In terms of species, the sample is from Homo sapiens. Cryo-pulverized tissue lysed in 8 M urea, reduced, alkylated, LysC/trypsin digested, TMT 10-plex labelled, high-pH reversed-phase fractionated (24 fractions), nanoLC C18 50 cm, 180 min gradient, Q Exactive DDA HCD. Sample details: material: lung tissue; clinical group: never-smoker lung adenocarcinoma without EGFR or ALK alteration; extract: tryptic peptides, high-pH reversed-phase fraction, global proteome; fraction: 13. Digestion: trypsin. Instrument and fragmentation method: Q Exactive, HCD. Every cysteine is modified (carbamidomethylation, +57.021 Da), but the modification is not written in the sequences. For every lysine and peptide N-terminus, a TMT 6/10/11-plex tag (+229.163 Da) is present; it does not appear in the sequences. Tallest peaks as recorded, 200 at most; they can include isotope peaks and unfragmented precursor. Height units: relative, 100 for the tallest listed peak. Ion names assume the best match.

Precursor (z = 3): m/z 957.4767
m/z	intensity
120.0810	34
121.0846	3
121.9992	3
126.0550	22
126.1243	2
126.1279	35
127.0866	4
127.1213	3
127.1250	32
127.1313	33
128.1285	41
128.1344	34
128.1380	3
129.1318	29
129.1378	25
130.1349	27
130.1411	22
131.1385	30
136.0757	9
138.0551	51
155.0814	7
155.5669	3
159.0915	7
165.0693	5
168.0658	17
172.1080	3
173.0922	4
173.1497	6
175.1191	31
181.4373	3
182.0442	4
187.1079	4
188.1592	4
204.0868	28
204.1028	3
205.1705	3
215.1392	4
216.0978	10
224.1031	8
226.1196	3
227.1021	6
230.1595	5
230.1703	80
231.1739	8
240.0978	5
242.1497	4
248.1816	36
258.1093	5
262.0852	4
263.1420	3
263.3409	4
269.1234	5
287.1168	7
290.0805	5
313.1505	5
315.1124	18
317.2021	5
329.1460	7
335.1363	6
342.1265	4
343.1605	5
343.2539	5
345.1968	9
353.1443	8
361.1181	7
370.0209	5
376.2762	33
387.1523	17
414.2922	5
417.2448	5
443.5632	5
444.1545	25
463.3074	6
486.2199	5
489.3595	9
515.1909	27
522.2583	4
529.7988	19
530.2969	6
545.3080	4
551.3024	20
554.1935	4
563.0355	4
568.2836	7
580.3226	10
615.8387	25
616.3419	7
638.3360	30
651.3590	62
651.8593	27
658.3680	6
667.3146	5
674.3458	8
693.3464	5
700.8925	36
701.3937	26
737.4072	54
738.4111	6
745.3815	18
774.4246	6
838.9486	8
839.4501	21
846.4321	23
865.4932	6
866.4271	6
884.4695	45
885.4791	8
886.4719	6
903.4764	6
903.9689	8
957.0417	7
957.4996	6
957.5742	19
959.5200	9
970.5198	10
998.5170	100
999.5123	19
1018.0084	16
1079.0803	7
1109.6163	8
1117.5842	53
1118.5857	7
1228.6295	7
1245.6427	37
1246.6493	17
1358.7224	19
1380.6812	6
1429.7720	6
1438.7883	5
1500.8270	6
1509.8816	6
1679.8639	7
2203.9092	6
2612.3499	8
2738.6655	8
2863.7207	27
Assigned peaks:
175.1191: y_1
417.2448: y_3
545.3080: y_4
674.3458: y_5
745.3815: y_6
846.4321: y_7
959.5200: y_8
1117.5842: y_10
1245.6427: y_11
1358.7224: y_12
1429.7720: y_13
317.2021: b_1
551.3024: b_3
638.3360: b_4
737.4072: b_5
884.4695: b_6
998.5170: b_7
1228.6295: y_11-NH3
970.5198: a_7
269.1234: internal NPG
315.1124: internal PGC
329.1460: internal AEQ
361.1181: internal CEA
444.1545: internal PGCE
515.1909: internal PGCEA
120.0810: immonium F
136.0757: immonium Y
230.1703: cleaved tag
126.1243: tag reporter
126.1279: tag reporter
127.1213: tag reporter
127.1250: tag reporter
127.1313: tag reporter
128.1285: tag reporter
128.1344: tag reporter
128.1380: tag reporter
129.1318: tag reporter
129.1378: tag reporter
130.1349: tag reporter
130.1411: tag reporter
131.1385: tag reporter
121.0846: immonium F isotope
231.1739: cleaved tag isotope
738.4111: b_5 isotope
885.4791: b_6 isotope
999.5123: b_7 isotope
1118.5857: y_10 isotope
1246.6493: y_11 isotope
Best match: SAYSVFNPGCEAIQGTLTAEQLER (prob. 0.99)
Modified residues: only the fixed ones
Molecular formula: C121[13C]4H197N32[15N]O42S
Theoretical neutral mass: 2869.4119 Da
Mass error: -1.3 ppm
Matched intensity: 55%
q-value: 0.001
Protein: SAYSvFN domain-containing protein 1 (SAYSD1, Q9NPB0)
Residues: 150-173
Protein's organism: Homo sapiens
Precursor neutral mass: 2869.408 Da